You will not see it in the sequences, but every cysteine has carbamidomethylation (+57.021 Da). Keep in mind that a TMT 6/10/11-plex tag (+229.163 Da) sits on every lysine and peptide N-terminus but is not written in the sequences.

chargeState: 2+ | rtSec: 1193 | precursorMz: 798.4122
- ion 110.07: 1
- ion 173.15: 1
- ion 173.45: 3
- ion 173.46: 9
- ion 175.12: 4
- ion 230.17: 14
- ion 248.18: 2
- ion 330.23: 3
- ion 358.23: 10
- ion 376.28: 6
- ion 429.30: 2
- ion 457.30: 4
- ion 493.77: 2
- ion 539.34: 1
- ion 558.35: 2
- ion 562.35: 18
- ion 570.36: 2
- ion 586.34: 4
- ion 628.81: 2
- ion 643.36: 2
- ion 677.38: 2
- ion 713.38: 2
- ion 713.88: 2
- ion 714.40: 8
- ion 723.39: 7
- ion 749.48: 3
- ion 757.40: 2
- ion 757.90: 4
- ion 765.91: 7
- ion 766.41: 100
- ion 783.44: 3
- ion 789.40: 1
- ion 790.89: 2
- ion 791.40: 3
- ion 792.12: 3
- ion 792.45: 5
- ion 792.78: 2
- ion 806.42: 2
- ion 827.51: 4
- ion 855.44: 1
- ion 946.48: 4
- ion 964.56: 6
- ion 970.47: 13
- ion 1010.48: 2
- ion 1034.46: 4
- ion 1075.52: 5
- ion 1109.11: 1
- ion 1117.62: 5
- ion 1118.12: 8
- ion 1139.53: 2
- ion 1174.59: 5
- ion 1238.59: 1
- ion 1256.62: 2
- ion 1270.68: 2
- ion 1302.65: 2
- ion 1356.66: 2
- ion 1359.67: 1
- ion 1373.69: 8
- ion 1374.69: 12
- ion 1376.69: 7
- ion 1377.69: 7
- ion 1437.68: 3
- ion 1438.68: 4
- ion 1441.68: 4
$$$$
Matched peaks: 230.17 -> whole tag, 330.23 -> a1+, 358.23 -> b1+, 376.28 -> y1+, 429.30 -> a2+, 457.30 -> b2+, 558.35 -> a3+, 562.35 -> y2+, 586.34 -> b3+, 643.36 -> b4+, 677.38 -> y3+, 766.41 -> prec-CH4SO++, 789.40 -> prec-H2O++, 806.42 -> y4+, 855.44 -> b6-CH4SO+, 946.48 -> y6-CH4SO+, 970.47 -> b7-CH4SO+, 1010.48 -> y6+, 1034.46 -> b7+, 1075.52 -> y7-CH4SO+, 1139.53 -> y7+, 1174.59 -> y8-CH4SO+, 1238.59 -> y8+
Hits: {"QVEGM[+15.9949]EDWK": "99%"}
Modified residues: oxidation on M5
Theoretical neutral mass: 1594.8067 Da
Protein: Zinc-alpha-2-glycoprotein (AZGP1, P25311)

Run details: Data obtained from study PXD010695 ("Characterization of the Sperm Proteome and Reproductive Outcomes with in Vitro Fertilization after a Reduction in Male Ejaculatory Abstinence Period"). The sample originates from Homo sapiens. The sample: material: sperm from semen; clinical group: normal. For digestion, trypsin was used. Acquisition details: instrument Orbitrap Fusion, fragmentation HCD.